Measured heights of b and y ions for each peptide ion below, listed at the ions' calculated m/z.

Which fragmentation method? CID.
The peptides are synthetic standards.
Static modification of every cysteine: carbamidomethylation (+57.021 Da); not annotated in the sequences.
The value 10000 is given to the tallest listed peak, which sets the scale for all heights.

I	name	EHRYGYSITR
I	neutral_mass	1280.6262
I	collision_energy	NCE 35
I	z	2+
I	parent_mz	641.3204
Product m/z	int	assignment
423.21	100	b3
508.27	400	y8^2+
554.26	100	b9^2+
576.80	10000	y9^2+
696.37	200	y6
859.43	600	y7
1006.47	100	b8
1107.52	200	b9
END

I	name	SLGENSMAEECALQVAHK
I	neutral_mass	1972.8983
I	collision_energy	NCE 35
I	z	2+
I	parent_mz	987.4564
Product m/z	int	assignment
284.17	317	y2
355.21	2063	y3
387.19	635	b4
454.28	1746	y4
501.23	476	b5
528.27	317	y9^2+
582.34	2063	y5
628.31	476	y11^2+
693.83	635	y12^2+
695.42	1587	y6
719.30	476	b7
737.34	793	y13^2+
766.46	2856	y7
790.34	793	b8
794.37	2539	y14^2+
858.89	2539	y15^2+
887.40	5078	y16^2+
914.40	10000	b17^2+
919.38	1587	b9
926.49	7300	y8
943.94	6665	y17^2+
1048.43	1904	b10
1055.53	5557	y9
1184.57	4919	y10
1255.61	6191	y11
1279.49	635	b12
1386.65	2380	y12
1392.58	793	b13
1473.68	2222	y13
1520.64	635	b14
1587.73	1270	y14
1619.70	1270	b15
1690.74	793	b16
1716.77	1904	y15
1827.80	2063	b17
END

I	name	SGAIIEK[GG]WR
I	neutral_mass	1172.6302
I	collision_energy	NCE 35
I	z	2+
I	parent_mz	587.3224
Product m/z	int	assignment
175.12	500	y1
216.10	2200	b3
329.18	3701	b4
361.20	2900	y2
366.69	100	y4^2+
423.24	500	y5^2+
442.27	2200	b5
479.78	2300	y6^2+
515.30	1300	y7^2+
543.81	300	y8^2+
571.31	1200	b6
603.34	3501	y3
732.38	8501	y4
813.45	1801	b7
845.46	10000	y5
958.55	700	y6
999.53	1600	b8
END

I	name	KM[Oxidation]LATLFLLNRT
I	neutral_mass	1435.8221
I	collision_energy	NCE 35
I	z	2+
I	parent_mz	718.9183
Product m/z	int	assignment
276.17	1333	y2
390.21	3333	y3
460.26	1333	b4
503.29	5332	y4
561.31	667	b5
616.38	5332	y5
654.87	1333	y11^2+
659.39	6001	b11^2+
674.39	2000	b6
763.45	10000	y6
821.46	1333	b7
876.53	5332	y7
934.54	1333	b8
977.58	8667	y8
1047.63	1333	b9
1048.61	6665	y9
1161.67	8667	b10
1308.73	5332	y11
END

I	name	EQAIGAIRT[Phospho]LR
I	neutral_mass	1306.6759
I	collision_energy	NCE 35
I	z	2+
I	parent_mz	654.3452
Product m/z	int	assignment
258.11	500	b2
288.20	10000	y2
329.15	1801	b3
369.70	800	y5^2+
405.22	300	y6^2+
420.24	700	b8^2+
433.73	1700	y7^2+
442.23	1500	b4
469.22	1300	y3
490.28	4600	y8^2+
499.25	900	b5
510.75	500	b9^2+
525.79	5898	y9^2+
567.29	1300	b10^2+
570.29	700	b6
589.82	2600	y10^2+
625.32	6099	y4
683.37	400	b7
738.40	3000	y5
809.44	2200	y6
839.47	1500	b8
866.46	7998	y7
979.54	300	y8
1020.49	2100	b9
1050.58	700	y9
1133.57	700	b10
END

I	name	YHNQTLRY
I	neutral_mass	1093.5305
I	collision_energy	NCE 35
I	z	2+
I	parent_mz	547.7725
Product m/z	int	assignment
301.13	1781	b2
457.24	10000	b7^2+
466.24	3835	y7^2+
794.42	685	y6
913.46	274	b7
END

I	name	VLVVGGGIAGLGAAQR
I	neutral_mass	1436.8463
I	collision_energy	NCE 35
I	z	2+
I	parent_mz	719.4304
Product m/z	int	assignment
213.16	548	b2
303.18	685	y2
312.23	1918	b3
372.21	411	y8^2+
374.21	2054	y3
411.30	959	b4
428.75	137	y9^2+
445.25	3425	y4
457.26	274	y10^2+
468.32	1233	b5
485.78	274	y11^2+
502.27	8491	y5
514.29	411	y12^2+
525.34	959	b6
563.82	3425	y13^2+
582.36	1370	b7
613.35	3699	y14^2+
615.36	2739	y6
669.90	822	y15^2+
672.38	10000	y7
695.45	5889	b8
743.42	8770	y8
766.48	6987	b9
823.50	2192	b10
856.50	1506	y9
913.52	2329	y10
936.59	6162	b11
970.54	3562	y11
993.61	2739	b12
1027.56	7261	y12
1064.65	2054	b13
1126.63	2603	y13
1135.68	1506	b14
1225.70	411	y14
1263.74	1233	b15
END

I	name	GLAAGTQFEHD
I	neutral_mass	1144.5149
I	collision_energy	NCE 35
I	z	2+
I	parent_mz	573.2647
Product m/z	int	assignment
171.11	814	b2
242.15	1279	b3
271.10	465	y2
313.19	233	b4
338.14	116	y5^2+
370.21	233	b5
388.66	233	y6^2+
400.15	1163	y3
417.17	116	y7^2+
452.69	581	y8^2+
471.26	2441	b6
488.21	10000	y9^2+
506.75	1047	b10^2+
544.75	1047	y10^2+
547.21	1395	y4
599.31	116	b7
675.27	581	y5
746.38	2791	b8
904.38	6162	y8
975.42	4768	y9
END

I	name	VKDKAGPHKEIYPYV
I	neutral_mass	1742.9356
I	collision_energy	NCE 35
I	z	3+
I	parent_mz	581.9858
Product m/z	int	assignment
228.17	378	b2
281.15	566	y2
343.20	378	b3
378.20	1510	y3
456.25	189	y7^2+
524.78	378	y8^2+
541.27	566	y4
542.33	566	b5
545.80	189	b10^2+
573.30	944	y9^2+
602.35	1321	b11^2+
637.33	378	y11^2+
683.88	8304	b12^2+
701.38	755	y12^2+
732.40	3021	b13^2+
758.89	4530	y13^2+
813.94	10000	b14^2+
822.94	1321	y14^2+
END

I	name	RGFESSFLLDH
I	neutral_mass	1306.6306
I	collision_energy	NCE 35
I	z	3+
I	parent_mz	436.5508
Product m/z	int	assignment
156.08	1000	y1
249.14	2500	y4^2+
271.10	1500	y2
289.14	1000	b5^2+
322.67	7500	y5^2+
332.66	500	b6^2+
366.19	3501	y6^2+
384.19	10000	y3
406.19	3501	b7^2+
409.71	1500	y7^2+
462.73	6001	b8^2+
490.24	1000	b4
497.27	10000	y4
519.27	2500	b9^2+
576.27	500	y10^2+
577.27	2000	b5
644.34	3999	y5
664.30	4500	b6
731.37	500	y6
811.37	3501	b7
END

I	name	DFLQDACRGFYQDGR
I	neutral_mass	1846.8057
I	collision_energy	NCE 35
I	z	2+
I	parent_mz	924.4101
Product m/z	int	assignment
615.28	2800	y10^2+
638.29	300	y5
672.79	200	y11^2+
736.82	100	y12^2+
785.36	300	y6
793.36	300	y13^2+
842.38	900	y7
866.90	10000	y14^2+
998.48	800	y8
1006.44	400	b8
1210.53	300	b10
1373.59	200	b11
1501.65	900	b12
1616.68	3501	b13
1673.70	100	b14
END

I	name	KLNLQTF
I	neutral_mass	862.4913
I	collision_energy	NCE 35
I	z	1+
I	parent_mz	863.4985
Product m/z	int	assignment
242.19	104	b2
356.23	3542	b3
395.19	729	y3
469.31	6147	b4
508.28	417	y4
597.37	8750	b5
622.32	1042	y5
698.42	10000	b6
735.40	1562	y6
END

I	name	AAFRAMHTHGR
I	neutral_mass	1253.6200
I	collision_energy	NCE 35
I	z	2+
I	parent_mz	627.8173
Product m/z	int	assignment
232.14	1758	y2
304.16	549	y5^2+
369.20	2966	y3
393.20	330	b7^2+
443.72	549	b8^2+
446.25	4834	b4
470.25	3845	y4
483.25	659	y8^2+
512.25	3296	b9^2+
517.29	1868	b5
540.76	3186	b10^2+
556.78	2966	y9^2+
592.30	2087	y10^2+
607.31	10000	y5
648.33	2527	b6
738.35	4724	y6
785.39	4285	b7
809.38	8462	y7
886.44	2307	b8
965.48	220	y8
1023.49	2417	b9
1080.52	5825	b10
END

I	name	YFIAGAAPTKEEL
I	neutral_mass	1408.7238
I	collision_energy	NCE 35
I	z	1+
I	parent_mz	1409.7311
Product m/z	int	assignment
518.28	800	y4
552.28	200	b5
619.33	100	y5
623.32	400	b6
694.36	1100	b7
716.38	10000	y6
787.42	3301	y7
858.46	600	y8
892.46	300	b9
915.48	2500	y9
986.52	2600	y10
1020.55	500	b10
1099.60	1500	y11
1149.59	3899	b11
1246.67	200	y12
1278.64	7998	b12
END